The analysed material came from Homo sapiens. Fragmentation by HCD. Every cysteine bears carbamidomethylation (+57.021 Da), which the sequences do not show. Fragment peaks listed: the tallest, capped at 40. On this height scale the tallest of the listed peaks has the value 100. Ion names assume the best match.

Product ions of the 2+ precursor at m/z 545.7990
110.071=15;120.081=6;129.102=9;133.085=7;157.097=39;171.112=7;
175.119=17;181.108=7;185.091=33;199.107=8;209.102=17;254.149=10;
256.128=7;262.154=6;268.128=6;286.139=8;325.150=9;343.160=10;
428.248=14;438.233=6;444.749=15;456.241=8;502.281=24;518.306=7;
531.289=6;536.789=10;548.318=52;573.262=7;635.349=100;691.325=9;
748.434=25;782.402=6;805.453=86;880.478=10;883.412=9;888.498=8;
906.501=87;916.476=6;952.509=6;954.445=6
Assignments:
* 175.119 = y1
* 548.318 = y4
* 635.349 = y5
* 748.434 = y6
* 805.453 = y7
* 906.501 = y8
* 502.281 = y9^2+
* 185.091 = b2
* 286.139 = b3
* 343.160 = b4
* 456.241 = b5
* 916.476 = b9
* 531.289 = y4-NH3
* 888.498 = y8-H2O
* 444.749 = y8-H2O^2+
* 268.128 = b3-H2O
* 325.150 = b4-H2O
* 438.233 = b5-H2O
* 157.097 = a2
* 428.248 = a5
* 536.789 = p-H2O^2+
* 171.112 = internal-GL
* 199.107 = internal-PT
* 256.128 = internal-PTG
Match: SPTGLSPYLR, 99%
Calculated monoisotopic mass: 1089.5819 Da | Bonds covered: 7 of 9 | Observed mass: 1089.583 Da